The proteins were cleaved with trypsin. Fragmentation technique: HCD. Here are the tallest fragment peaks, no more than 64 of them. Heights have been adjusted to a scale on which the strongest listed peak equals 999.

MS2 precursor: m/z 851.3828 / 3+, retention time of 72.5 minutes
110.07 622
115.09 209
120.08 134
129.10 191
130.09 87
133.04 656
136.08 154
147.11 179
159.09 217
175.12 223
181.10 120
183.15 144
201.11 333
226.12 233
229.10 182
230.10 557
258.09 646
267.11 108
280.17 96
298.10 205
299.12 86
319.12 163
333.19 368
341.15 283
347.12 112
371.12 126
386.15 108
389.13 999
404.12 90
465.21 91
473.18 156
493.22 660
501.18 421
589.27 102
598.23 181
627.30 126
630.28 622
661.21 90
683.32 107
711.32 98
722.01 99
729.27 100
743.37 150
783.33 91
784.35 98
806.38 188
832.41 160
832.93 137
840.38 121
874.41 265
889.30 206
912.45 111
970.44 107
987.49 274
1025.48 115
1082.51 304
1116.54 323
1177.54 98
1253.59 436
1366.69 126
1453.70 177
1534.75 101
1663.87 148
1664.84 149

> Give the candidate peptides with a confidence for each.
MPC(cam)PQDC(cam)PISLHELMIHC(cam)WK 0.99

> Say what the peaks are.
Imm-H	110.07
y1-H2O	129.10
y1-NH3	130.09
Imm-C(cam)	133.04
y1	147.11
Imm-W	159.09
a2	201.11
int. PQ	226.12
b2	229.10
int. PC(cam)-CO	230.10
int. PC(cam)	258.09
int. HE	267.11
int. HC(cam)	298.10
int. C(cam)W-CO	319.12
y2	333.19
int. PQD	341.15
int. C(cam)W	347.12
b3-H2O	371.12
int. C(cam)PQ	386.15
b3	389.13
int. QDC(cam)	404.12
y3	493.22
int. C(cam)PQD	501.18
int. PC(cam)PQD	598.23
y9 2+	627.30
y4	630.28
int. PQDC(cam)PI	711.32
y17 3+	722.01
b6	729.27
y5	743.37
b13 2+	783.33
y6	874.41
b7	889.30
y14 2+	912.45
y7	987.49
y16-NH3 2+	1025.48
y17 2+	1082.51
y8	1116.54
y9	1253.59
y10	1366.69
y11	1453.70
y13	1663.87